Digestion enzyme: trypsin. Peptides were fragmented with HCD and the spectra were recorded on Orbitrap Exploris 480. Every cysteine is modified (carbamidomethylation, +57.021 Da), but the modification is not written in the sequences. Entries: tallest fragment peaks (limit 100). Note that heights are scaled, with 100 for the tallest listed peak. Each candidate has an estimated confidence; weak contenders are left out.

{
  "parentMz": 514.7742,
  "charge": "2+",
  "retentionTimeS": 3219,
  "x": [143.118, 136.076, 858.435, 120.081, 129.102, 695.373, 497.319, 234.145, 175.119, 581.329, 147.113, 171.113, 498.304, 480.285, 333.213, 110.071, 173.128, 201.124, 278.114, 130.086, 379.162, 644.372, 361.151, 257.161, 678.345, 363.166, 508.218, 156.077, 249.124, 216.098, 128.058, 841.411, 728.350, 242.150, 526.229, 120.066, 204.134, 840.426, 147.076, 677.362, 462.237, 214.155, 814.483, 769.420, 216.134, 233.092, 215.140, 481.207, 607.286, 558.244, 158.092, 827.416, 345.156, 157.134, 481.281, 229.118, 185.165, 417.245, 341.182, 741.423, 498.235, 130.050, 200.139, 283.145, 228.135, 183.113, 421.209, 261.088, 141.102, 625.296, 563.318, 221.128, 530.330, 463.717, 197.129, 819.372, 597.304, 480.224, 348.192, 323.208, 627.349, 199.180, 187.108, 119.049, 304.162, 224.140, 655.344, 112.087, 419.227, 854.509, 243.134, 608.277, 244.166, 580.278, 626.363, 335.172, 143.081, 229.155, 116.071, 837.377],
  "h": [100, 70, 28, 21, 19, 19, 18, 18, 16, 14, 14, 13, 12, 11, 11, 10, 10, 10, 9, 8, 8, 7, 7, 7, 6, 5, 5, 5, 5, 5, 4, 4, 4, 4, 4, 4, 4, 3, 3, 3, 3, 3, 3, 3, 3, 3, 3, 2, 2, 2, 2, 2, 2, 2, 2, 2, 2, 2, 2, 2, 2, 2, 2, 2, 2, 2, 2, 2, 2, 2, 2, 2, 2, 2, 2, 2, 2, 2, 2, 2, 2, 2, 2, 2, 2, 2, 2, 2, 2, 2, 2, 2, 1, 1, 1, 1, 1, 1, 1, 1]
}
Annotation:
y1	147.113
y2	234.145
y3	333.213
y4	480.285
y5	581.329
y6	695.373
y6++	348.192
y7	858.435
b2	171.113
y1-H2O	129.102
y1-NH3	130.086
y2-H2O	216.134
y5-H2O	563.318
y6-H2O	677.362
y6-NH3	678.345
y7-H2O	840.426
y7-NH3	841.411
y7-NH3++	421.209
a2	143.118
VS internal	187.108
NT internal	216.098
TF-CO internal	221.128
TF internal	249.124
YN internal	278.114
NTF-H2O internal	345.156
YNT-H2O internal	361.151
NTF internal	363.166
YNT internal	379.162
NTFV internal	462.237
YNTF internal	526.229
immonium F	120.081
immonium Y	136.076
Candidate: GIYNTFVSK (near certain)
PTMs: none; Elemental formula: C48H73N11O14; Bond coverage: 7 of 8; Order not shown by the fragments: G1-I2